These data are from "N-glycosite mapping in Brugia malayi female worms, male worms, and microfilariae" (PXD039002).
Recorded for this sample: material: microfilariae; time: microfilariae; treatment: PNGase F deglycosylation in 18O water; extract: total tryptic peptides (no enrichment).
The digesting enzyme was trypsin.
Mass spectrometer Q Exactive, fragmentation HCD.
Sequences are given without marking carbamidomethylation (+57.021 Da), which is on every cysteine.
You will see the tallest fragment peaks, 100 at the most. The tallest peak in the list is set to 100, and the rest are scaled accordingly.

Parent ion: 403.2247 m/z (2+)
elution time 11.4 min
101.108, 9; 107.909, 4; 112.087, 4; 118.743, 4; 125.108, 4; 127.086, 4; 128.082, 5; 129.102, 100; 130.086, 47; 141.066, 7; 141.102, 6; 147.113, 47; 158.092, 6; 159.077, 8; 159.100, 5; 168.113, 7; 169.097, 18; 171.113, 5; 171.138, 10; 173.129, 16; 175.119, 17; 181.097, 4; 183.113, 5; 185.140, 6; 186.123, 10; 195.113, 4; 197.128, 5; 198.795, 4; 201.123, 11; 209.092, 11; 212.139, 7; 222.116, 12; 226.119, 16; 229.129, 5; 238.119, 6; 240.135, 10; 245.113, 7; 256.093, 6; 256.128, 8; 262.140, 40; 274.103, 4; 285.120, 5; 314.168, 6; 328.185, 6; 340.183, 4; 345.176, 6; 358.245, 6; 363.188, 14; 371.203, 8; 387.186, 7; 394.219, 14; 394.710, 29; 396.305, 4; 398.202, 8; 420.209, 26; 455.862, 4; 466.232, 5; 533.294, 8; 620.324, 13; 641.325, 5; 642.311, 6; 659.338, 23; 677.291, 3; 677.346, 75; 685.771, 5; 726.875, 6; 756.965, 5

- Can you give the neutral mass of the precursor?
  804.435 Da, the result of (m/z minus 1.00728) times 2.

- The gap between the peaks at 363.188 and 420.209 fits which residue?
  For a gap of 57.021, the match is glycine (G), with residue mass 57.021.

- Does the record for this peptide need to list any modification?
  Modifications to report: none.

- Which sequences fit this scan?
  KGSIGTDK (prob. 99%)

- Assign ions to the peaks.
  101.108 = a1, 129.102 = y1-18, 130.086 = y1-17, 141.066 = internal GT-18, 147.113 = y1, 159.077 = internal GT, 168.113 = b2-18, 169.097 = b2-17, 171.113 = internal IG, 173.129 = internal SI-28, 183.113 = internal SI-18, 186.123 = b2, 201.123 = internal SI, 245.113 = y2-17, 256.093 = internal GTD-18, 256.128 = b3-17, 262.140 = y2, 274.103 = internal GTD, 345.176 = y3-18, 363.188 = y3, 387.186 = internal IGTD, 394.219 = precursor-18^2, 394.710 = precursor-17^2, 420.209 = y4, 533.294 = y5, 620.324 = y6, 641.325 = b7-18, 642.311 = b7-17, 659.338 = b7, 677.346 = y7

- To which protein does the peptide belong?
  60S ribosomal protein L23a, putative (Bm4425, A0A0J9XPG8), residues 9 to 16.